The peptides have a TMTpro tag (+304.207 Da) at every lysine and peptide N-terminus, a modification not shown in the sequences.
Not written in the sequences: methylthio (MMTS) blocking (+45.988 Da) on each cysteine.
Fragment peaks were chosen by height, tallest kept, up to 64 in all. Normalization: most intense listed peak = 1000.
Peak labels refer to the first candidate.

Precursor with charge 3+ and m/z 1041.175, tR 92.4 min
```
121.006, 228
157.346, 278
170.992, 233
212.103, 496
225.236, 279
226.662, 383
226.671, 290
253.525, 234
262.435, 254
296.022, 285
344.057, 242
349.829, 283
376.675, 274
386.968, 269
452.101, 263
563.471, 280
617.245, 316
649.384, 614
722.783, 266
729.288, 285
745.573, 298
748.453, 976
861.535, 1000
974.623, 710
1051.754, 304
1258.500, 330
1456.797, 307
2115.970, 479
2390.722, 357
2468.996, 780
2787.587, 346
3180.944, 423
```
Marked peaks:
- 649.38: b4
- 748.45: b5
- 861.54: b6
- 974.62: b7
Plausible peptides:
#1 GTSVVLICPQDGMEAIPNPFIQQQDA: 60%
Precursor neutral mass: 3120.503 Da

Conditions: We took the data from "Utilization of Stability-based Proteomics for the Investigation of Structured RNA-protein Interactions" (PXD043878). Organism(s): Homo sapiens. Recorded for this sample: strain: LNCaP; material: nuclear lysate. Proteins were cut into peptides with trypsin. Setup: Orbitrap Exploris 480, HCD.